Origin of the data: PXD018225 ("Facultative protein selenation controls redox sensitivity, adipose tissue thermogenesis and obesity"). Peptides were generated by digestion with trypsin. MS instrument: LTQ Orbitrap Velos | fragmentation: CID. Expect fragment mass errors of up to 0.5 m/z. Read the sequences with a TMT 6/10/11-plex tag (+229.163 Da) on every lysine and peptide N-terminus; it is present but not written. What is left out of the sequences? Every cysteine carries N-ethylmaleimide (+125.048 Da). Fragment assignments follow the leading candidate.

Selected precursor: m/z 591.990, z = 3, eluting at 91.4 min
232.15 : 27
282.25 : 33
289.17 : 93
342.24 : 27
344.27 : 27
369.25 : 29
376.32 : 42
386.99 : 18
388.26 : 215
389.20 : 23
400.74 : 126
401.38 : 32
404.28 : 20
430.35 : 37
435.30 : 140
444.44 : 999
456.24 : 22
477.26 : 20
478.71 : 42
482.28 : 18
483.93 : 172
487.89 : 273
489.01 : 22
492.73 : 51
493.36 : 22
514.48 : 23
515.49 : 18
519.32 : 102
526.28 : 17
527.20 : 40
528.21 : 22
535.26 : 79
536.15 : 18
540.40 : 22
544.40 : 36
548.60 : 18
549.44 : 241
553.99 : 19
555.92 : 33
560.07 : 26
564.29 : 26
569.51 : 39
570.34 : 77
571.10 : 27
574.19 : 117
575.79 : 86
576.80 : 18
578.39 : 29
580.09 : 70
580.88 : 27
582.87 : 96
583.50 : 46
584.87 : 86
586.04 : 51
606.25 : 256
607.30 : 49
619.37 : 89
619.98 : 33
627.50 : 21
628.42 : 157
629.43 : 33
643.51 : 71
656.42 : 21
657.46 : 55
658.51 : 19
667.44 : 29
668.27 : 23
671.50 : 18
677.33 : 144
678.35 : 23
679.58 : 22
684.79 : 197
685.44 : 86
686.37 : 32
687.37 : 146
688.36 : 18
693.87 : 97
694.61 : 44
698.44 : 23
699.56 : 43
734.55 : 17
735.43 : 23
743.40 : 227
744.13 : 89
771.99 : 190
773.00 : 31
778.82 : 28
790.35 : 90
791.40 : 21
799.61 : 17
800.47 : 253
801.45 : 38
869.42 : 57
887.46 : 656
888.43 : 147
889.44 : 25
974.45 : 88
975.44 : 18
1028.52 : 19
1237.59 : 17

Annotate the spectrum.
y2 232.15, y3 289.17, y4 388.26, y5 519.32, y6 606.25, y7 677.33, y8 790.35, y9²⁺ 444.44, y10 974.45, y10²⁺ 487.89, y11²⁺ 544.40, b2 404.28, b4 687.37, b5 800.47, b5²⁺ 400.74, b7²⁺ 492.73, b8²⁺ 549.44, b9²⁺ 584.87, b11²⁺ 693.87, b12²⁺ 743.40, b13²⁺ 771.99, b7-H2O²⁺ 483.93, b9-H2O²⁺ 575.79, b10-H2O²⁺ 619.37, b11-H2O²⁺ 684.79, a2 376.32, b10²⁺ or y12-H2O²⁺ 628.42, y9 or b6 887.46, y4+i 389.20, y6+i 607.30, y7+i 678.35, b4+i 688.36, b5+i 801.45, y10+i 975.44

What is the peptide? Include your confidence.
SSPWLSPLASMVGGR (confident, 99%)